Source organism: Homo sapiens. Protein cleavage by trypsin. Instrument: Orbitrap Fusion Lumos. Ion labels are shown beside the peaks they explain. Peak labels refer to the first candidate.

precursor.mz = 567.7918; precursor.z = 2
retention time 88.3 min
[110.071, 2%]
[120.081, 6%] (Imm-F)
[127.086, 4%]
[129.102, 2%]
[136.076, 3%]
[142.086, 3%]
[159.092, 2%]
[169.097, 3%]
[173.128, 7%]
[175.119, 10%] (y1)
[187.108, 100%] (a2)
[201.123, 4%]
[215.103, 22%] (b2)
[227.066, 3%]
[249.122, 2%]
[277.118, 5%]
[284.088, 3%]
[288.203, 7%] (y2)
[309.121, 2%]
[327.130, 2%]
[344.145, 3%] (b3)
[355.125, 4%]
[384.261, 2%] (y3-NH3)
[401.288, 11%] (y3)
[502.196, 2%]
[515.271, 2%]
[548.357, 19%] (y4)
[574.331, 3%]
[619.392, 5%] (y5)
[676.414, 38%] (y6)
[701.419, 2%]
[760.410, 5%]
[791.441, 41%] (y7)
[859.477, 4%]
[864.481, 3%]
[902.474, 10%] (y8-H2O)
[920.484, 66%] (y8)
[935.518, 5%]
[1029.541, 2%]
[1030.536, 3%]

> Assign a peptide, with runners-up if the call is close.
DVEDGAFLLR
Estimated probability: 0.99